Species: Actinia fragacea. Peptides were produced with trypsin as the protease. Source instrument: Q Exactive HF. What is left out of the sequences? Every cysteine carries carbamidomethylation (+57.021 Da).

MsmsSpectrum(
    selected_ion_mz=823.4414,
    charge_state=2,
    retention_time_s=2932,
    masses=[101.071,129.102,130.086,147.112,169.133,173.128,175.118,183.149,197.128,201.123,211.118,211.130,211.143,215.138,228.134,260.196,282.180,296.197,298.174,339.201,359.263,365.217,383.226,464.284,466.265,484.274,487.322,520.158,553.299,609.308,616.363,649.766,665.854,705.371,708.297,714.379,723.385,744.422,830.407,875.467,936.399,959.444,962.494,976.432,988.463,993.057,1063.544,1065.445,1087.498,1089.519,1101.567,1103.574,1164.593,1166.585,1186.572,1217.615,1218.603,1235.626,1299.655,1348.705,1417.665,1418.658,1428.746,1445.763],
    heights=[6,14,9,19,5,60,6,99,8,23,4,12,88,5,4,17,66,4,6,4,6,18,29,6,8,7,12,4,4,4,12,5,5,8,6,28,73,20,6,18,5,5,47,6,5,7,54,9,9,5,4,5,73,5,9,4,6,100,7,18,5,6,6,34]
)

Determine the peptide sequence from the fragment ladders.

The precursor ion (m/z 823.4414, charge 2+) has a neutral mass of 1644.868 Da.

y series, read from the C-terminus, starting from water plus a proton (19.018):
y1 147.112: +128.094 = K
y2 260.196: +113.084 = L/I
y3 359.263: +99.067 = V
y4 487.322: +128.059 = Q
y5 616.363: +129.041 = E
y6 744.422: +128.059 = Q
y7 875.467: +131.045 = M
y8 962.494: +87.027 = S
y9 1063.544: +101.050 = T
y10 1164.593: +101.049 = T
y11 1235.626: +71.033 = A
y12 1348.705: +113.079 = L/I
y13 1445.763: +97.058 = P
The gap from the last y ion to the whole peptide (MH+) is 200.11, which corresponds to a gap, perhaps L/I + S, or T + V

Starting from a proton (1.007), the b series reads from the N-terminus:
b2 201.123: +200.116 = a gap, perhaps L/I + S, or T + V
b3 298.174: +97.051 = P

Together the steps give [200.116]PLATTSMQEQVLK, with each open stretch written as its mass. L = Leu or Ile.

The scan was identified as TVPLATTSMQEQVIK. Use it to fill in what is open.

200.116 = TV (calculated 200.116)
Its calculated mass is 1644.876 Da, and the precursor gives 1644.868.

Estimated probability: 99%
Interpreted peaks: y1 147.112; y2 260.196; y3 359.263; y4 487.322; y5 616.363; y6 744.422; y7 875.467; y8 962.494; y9 1063.544; y10 1164.593; y11 1235.626; y12 1348.705; y13 1445.763; y13²⁺ 723.385; b2 201.123; b3 298.174; y1-H2O 129.102; y1-NH3 130.086; y11-H2O 1217.615; y11-NH3 1218.603; y11-H2O²⁺ 609.308; y12-H2O²⁺ 665.854; y13-NH3 1428.746; y13-H2O²⁺ 714.379; b5-H2O 464.284; a2 173.128; int VP-CO 169.133; int PL-CO 183.149; int VP 197.128; int PL 211.143; int QV 228.134; int PLA 282.180; int PLAT 383.226; int PLATT 484.274; imm Q 101.071